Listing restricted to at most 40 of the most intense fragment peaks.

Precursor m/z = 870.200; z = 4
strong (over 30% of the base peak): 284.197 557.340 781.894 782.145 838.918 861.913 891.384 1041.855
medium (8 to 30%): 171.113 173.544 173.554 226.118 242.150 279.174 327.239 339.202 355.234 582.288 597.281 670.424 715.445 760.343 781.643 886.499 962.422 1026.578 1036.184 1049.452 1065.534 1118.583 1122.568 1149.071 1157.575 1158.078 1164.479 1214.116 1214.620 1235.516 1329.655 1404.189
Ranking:
1. LGLAPQIQDLYGKVDFTEEEINNMKIELEK (prob. 0.60)
Observed mass: 3476.771 Da
Annotated peaks:
y9 1118.583
y26+++ 1041.855
y27+++ 1065.534
b2 171.113
b3 284.197
b4 355.234
a4 327.239
internal-GLA 242.150
internal-PQI 339.202
internal-PQIQD 582.288

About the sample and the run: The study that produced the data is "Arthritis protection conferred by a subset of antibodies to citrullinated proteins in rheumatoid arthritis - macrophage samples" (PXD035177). Species: Mus musculus. For digestion, trypsin was used. The peptide ions were fragmented by HCD; the mass spectrometer was Orbitrap Fusion Lumos.